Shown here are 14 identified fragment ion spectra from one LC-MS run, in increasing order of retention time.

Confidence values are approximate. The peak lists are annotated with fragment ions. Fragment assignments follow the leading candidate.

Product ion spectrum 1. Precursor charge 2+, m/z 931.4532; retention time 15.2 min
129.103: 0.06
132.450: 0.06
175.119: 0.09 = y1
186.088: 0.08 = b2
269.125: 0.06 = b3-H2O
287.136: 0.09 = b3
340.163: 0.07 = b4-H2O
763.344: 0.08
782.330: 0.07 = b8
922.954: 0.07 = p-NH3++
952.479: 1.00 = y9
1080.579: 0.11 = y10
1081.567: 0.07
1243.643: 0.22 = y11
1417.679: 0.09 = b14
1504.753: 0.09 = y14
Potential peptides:
1. GQTASSSYKPAMAHNGVR, 90%
Mods: none
Chemical formula: C77H124N26O26S
Protein match: Elongation factor P (efp, A1B2K8)

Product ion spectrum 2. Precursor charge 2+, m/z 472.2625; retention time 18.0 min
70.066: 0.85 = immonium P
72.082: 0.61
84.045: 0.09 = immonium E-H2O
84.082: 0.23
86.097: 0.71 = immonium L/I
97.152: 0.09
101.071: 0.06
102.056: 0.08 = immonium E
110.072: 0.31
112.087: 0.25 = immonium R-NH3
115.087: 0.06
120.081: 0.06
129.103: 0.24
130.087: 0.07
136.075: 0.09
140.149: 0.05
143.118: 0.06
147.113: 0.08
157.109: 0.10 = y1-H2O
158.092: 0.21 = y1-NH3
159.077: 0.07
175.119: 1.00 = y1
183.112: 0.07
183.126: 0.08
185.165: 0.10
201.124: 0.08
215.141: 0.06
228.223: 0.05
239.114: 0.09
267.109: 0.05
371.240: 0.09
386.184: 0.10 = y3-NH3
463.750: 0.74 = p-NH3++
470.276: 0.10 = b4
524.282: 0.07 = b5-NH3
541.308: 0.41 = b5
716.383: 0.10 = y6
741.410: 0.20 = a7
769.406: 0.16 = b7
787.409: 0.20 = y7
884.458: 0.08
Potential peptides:
1. RALEAPMR, 99%
Mods: none
Chemical formula: C39H70N14O11S
Protein match: Chaperonin GroEL (groEL1, A1B877)

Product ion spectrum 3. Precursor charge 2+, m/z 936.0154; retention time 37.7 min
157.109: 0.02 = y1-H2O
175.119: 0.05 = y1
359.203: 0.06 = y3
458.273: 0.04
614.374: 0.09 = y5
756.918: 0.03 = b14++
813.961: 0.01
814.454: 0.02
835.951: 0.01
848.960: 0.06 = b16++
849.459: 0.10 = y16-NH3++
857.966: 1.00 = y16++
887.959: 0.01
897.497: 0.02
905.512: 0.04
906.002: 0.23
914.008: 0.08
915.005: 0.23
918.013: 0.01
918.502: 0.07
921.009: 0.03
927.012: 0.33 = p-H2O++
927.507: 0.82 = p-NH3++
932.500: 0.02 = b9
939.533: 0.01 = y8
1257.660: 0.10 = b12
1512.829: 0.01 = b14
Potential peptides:
1. RVGGATYQVPVEVRPSR, 90%
Mods: none
Chemical formula: C81H135N27O24
Protein match: Small ribosomal subunit protein uS7 (rpsG, A1B022)

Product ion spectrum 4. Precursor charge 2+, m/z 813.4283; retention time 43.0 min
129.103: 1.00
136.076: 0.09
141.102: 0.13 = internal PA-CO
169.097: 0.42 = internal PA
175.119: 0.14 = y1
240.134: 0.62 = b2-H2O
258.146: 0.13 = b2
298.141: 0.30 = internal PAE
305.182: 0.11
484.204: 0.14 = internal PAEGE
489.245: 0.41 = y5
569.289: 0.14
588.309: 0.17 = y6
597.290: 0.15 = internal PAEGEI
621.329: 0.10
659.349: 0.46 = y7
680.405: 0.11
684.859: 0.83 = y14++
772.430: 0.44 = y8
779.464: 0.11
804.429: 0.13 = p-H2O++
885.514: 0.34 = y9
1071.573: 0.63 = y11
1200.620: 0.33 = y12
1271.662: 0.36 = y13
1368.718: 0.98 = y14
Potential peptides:
1. EKPAEGEIIAVGEGAR, 99%
Mods: none
Chemical formula: C69H116N20O25
Protein match: Co-chaperonin GroES (groES, A1BAV5)

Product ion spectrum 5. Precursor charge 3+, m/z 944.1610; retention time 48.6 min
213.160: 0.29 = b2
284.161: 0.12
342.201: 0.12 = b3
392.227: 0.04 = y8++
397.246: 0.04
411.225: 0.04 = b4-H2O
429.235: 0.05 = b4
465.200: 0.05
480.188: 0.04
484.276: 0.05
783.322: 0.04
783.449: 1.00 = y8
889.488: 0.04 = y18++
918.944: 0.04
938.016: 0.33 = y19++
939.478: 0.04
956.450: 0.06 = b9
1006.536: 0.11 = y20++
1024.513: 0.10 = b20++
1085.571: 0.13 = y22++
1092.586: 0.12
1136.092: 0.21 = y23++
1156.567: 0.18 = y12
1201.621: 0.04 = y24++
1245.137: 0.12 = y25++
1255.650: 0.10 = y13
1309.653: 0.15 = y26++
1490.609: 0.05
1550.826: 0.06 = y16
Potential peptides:
1. LVESMTGTHPARPVVVGSNDPQAAGLAR, 90%
Mods: none
Chemical formula: C120H200N38O39S
Protein match: Phosphoribosylglycinamide formyltransferase (purN, A1B8Z9)

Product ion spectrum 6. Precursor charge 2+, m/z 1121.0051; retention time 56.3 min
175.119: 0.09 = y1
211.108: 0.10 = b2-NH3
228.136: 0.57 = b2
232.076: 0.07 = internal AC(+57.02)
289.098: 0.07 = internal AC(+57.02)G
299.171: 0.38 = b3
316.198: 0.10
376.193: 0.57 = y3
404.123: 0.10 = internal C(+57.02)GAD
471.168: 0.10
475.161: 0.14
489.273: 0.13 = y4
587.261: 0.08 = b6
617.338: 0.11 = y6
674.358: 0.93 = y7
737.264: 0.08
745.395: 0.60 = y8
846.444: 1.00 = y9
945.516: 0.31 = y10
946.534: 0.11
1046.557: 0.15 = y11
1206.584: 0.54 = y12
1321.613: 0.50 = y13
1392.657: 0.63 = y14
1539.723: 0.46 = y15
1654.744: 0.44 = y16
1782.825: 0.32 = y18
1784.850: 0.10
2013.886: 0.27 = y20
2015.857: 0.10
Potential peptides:
1. VQAC(+57.02)GADFADC(+57.02)TVTAGGAISNR, 99%
Mods: carbamidomethylation on C4 and carbamidomethylation on C11
Chemical formula: C90H145N29O34S2
Protein match: Pyruvate kinase (Pden_2276, A1B4C4)

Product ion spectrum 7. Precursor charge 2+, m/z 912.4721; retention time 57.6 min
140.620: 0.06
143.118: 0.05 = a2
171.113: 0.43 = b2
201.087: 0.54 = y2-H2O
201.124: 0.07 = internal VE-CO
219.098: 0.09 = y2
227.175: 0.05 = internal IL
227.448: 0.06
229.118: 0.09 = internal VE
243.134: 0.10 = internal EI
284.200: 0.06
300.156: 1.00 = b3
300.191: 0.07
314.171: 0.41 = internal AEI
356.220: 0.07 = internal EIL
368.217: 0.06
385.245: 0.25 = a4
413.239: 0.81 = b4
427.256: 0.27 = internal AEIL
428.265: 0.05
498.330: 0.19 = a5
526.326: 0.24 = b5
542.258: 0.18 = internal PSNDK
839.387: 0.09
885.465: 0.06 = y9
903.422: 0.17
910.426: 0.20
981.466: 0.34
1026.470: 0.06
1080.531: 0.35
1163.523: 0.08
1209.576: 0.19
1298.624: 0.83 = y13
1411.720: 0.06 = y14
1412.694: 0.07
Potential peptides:
1. VAEILPSNDKPAEAAVEA, 90%
Mods: none
Chemical formula: C79H130N20O29
Protein match: Small ribosomal subunit protein uS5 (rpsE, A1B044)

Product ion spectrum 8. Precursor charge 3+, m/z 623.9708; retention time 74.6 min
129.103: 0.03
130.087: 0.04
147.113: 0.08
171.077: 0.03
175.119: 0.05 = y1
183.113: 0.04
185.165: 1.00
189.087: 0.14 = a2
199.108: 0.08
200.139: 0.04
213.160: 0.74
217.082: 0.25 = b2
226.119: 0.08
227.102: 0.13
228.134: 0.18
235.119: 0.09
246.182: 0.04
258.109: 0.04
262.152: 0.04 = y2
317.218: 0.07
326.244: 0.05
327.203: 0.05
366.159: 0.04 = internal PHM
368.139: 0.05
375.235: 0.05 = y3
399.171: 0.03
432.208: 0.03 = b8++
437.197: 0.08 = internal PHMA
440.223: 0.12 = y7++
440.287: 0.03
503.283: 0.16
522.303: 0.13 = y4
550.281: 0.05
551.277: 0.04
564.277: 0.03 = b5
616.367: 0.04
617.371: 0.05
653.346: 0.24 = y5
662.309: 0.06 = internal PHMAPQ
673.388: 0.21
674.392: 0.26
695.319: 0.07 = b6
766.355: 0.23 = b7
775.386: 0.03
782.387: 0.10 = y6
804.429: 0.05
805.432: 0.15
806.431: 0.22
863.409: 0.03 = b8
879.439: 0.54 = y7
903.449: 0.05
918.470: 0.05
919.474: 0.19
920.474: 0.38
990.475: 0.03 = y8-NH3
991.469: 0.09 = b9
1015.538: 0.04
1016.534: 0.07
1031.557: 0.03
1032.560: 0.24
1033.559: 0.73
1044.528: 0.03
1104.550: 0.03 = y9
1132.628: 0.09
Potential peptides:
1. SELPHMAPQPEMFISR, 99%
Mods: none
Chemical formula: C82H128N22O24S2
Protein match: 3-mercaptopyruvate sulfurtransferase (Pden_0631, A1AZP9)

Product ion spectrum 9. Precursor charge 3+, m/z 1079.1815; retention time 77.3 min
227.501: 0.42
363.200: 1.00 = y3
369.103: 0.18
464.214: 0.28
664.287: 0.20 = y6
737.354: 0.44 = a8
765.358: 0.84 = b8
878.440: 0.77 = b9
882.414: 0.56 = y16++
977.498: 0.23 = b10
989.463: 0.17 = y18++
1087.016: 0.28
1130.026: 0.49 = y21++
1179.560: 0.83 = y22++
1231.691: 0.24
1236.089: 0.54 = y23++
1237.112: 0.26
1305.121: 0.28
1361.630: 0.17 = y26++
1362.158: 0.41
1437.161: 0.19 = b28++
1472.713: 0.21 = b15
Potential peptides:
1. VGDELGGHIVSGHVDGVAVIEEMRDEGDSTR, 90%
Mods: none
Chemical formula: C133H215N41O51S
Protein match: Riboflavin synthase (Pden_1557, A1B2B3)

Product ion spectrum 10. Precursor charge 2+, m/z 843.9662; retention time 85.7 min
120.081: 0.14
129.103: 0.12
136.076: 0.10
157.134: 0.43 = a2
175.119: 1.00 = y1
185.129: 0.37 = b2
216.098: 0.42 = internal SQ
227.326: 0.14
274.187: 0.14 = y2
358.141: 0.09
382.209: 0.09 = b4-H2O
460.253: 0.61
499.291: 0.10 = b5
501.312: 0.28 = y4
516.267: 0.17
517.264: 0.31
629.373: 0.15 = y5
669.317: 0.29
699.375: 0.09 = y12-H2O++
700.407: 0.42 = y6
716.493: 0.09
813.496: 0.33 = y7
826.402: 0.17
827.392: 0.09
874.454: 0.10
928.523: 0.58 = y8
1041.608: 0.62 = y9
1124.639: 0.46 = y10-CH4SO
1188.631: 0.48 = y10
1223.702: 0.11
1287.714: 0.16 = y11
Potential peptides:
1. ALSQVM(+15.99)LDLAQQVVR, 99%
Mods: oxidation on M6
Chemical formula: C72H127N21O23S
Protein match: Arginine biosynthesis bifunctional protein ArgJ (argJ, A1B590)

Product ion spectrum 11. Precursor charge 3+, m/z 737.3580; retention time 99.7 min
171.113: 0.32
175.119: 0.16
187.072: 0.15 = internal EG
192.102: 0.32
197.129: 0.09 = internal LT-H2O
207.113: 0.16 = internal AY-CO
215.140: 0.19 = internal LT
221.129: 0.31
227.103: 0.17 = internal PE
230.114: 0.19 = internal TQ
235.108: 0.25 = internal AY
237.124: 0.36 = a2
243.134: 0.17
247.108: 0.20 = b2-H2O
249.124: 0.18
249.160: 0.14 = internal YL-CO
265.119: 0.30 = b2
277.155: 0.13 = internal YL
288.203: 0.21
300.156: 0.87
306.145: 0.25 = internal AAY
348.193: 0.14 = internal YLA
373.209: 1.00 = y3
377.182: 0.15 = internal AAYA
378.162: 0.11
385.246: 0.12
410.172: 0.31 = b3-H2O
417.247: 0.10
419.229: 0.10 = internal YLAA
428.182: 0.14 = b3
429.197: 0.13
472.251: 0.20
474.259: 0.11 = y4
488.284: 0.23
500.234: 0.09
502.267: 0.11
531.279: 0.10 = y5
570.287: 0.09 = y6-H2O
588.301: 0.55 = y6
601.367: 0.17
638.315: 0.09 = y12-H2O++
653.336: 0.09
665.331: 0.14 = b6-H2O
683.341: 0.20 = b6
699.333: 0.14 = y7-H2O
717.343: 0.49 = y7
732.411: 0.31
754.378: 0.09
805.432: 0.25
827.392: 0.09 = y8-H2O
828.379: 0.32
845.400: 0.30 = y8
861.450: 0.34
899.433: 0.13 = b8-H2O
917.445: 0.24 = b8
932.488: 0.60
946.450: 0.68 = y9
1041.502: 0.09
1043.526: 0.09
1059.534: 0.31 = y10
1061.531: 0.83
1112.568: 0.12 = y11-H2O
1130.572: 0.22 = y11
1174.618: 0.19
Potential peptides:
1. YTYLAAYAYALTQEGGTPEK, 99%
Mods: none
Chemical formula: C102H148N22O33
Protein match: Sulfate ABC transporter, periplasmic sulfate-binding protein (Pden_1798, A1B301)
Probable co-eluting peptide: LGEIEAEMLAEIR (2+, m/z 737.39): 171.113 b2, 175.119 y1, 288.203 y2, 300.156 b3, 417.247 y3, 488.284 y4, 601.367 y5, 732.411 y6, 861.450 y7, 932.488 y8, 1061.531 y9, 1174.618 y10

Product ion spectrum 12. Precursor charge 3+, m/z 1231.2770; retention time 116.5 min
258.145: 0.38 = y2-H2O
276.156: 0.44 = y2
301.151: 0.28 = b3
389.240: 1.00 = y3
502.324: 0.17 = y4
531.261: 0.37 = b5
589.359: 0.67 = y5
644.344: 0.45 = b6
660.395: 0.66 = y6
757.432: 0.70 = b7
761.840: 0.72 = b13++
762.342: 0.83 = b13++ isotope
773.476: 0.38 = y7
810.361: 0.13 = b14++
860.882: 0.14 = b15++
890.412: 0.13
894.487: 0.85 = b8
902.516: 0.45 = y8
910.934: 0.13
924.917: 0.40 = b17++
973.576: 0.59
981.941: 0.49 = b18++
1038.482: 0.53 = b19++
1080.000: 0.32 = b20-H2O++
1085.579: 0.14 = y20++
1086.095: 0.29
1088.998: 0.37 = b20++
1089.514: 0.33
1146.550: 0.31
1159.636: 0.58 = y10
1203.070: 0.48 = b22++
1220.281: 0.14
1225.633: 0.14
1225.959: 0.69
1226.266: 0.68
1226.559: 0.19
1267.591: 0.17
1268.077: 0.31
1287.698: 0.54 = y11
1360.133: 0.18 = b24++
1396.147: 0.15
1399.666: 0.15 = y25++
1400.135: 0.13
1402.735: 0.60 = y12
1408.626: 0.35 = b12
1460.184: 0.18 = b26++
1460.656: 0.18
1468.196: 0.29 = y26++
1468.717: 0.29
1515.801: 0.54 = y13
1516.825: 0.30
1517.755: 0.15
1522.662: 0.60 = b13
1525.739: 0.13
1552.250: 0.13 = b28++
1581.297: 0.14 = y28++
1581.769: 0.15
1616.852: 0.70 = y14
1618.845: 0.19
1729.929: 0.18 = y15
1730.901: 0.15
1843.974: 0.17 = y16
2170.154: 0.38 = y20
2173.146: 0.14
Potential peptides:
1. KGDMVLLHGC(+57.02)C(+57.02)HNPTGANLTLDQWAEIASILEK, 99%
Mods: carbamidomethylation on C10 and carbamidomethylation on C11
Chemical formula: C159H255N45O50S3
Protein match: Aromatic-amino-acid aminotransferase (tyrB, P95468)

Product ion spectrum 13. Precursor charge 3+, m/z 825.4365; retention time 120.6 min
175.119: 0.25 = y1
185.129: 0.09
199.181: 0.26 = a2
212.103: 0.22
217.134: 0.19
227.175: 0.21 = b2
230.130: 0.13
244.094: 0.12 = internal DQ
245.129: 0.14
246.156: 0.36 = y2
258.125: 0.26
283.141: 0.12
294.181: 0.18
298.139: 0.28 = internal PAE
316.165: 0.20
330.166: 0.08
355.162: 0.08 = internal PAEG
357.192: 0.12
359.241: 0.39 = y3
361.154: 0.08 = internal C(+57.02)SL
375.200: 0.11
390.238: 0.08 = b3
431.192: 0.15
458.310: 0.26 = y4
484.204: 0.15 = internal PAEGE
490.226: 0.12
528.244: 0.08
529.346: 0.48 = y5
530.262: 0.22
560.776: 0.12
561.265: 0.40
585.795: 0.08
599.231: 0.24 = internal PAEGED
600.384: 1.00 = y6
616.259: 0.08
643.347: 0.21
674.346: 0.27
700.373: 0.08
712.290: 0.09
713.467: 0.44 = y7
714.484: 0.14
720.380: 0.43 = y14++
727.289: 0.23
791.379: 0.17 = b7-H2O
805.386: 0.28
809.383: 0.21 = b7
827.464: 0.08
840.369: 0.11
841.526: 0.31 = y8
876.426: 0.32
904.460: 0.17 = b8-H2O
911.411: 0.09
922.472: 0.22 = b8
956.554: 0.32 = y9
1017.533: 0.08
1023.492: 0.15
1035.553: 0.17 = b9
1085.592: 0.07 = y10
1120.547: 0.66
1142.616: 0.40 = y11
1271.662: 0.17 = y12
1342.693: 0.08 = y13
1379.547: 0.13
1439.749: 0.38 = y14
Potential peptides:
1. LIYATC(+57.02)SLLPAEGEDQLAAVLAR, 99%
Mods: carbamidomethylation on C6
Chemical formula: C109H180N28O35S
Protein match: Fmu (Sun) domain protein (Pden_2720, A1B5L0)
Probable co-eluting peptide: LAPGFEVIGTSPNAPFAMIADEAR (3+, m/z 825.42): 185.129 b2, 375.200 y3, 490.226 y4, 561.265 y5, 674.346 y6, 805.386 y7, 827.464 b8, 876.426 y8, 1023.492 y9, 1120.547 y10

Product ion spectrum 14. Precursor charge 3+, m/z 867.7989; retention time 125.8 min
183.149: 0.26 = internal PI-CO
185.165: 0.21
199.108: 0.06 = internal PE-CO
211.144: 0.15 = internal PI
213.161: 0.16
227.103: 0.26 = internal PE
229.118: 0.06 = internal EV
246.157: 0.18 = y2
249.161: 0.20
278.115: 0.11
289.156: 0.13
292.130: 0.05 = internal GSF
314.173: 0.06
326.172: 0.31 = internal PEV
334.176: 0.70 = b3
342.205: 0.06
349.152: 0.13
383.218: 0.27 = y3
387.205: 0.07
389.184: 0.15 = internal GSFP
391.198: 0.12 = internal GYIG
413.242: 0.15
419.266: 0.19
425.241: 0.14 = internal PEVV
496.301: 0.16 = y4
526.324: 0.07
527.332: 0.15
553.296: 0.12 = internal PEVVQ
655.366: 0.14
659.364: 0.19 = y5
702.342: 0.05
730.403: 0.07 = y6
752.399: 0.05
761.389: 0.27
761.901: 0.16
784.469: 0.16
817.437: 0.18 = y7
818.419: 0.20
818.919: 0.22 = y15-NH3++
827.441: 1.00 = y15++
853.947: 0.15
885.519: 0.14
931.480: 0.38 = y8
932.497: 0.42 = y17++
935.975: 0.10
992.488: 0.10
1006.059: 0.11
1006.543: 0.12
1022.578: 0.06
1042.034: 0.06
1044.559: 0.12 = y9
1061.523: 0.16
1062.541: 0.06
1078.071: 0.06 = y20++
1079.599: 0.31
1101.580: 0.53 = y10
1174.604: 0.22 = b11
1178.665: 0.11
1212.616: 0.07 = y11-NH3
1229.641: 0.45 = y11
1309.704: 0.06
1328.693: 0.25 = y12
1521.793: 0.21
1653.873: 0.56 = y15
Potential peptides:
1. IGYIGSFPIPEVVQGINSAYIHAR, 99%
Mods: none
Chemical formula: C121H185N31O33
Protein match: Nucleoside-binding protein (Pden_1766, A1B2W9)

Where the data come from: Sample organism: Paracoccus denitrificans PD1222. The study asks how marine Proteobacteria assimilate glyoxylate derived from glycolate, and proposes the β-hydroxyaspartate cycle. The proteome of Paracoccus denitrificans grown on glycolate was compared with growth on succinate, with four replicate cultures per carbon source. Conditions of this sample: strain: PD1222; material: cells; time: mid-exponential phase; extract: SDS lysate, tryptic peptides (SP3). Cleavage enzyme: trypsin. The experiment used Q Exactive as its mass spectrometer.